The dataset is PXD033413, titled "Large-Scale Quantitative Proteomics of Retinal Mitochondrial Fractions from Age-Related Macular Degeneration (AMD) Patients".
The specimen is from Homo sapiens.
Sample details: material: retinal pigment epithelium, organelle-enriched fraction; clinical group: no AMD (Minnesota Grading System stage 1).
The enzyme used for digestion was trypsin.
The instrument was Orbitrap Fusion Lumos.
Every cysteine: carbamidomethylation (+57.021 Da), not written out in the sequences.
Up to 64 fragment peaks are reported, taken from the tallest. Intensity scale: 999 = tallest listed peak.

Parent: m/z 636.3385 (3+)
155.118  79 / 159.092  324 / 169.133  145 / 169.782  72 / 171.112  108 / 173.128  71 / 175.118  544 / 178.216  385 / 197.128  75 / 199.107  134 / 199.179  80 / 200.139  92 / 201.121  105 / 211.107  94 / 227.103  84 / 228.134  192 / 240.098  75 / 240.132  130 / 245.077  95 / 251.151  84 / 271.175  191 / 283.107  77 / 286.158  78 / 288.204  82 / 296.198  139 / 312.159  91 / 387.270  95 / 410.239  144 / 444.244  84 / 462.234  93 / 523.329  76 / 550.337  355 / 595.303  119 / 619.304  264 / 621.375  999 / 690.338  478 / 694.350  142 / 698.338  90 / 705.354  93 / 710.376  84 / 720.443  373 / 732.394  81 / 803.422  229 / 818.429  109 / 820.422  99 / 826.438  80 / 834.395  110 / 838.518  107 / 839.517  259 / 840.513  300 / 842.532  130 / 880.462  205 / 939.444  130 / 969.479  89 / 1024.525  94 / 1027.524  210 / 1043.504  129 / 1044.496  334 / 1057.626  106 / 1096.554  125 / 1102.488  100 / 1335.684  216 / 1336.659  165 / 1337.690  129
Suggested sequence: ATTGLKPVDSGCVAYVLR
Probability: 99%
Other possibilities: none found
Modified residues: only the fixed ones
Calculated monoisotopic mass: 1905.9982 Da
Precursor mass error: -2.4 ppm
Bond coverage: 10 of 17
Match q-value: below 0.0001
Organism: Homo sapiens
Identified fragments:
- 175.118: y1
- 271.175: y2-NH3
- 288.204: y2
- 312.159: internal-PVD
- 387.270: y3
- 444.244: b5
- 550.337: y4
- 621.375: y5
- 720.443: y6
- 732.394: y13 2+
- 880.462: y7
- 1024.525: y9
- 1027.524: b11
- 1335.684: y12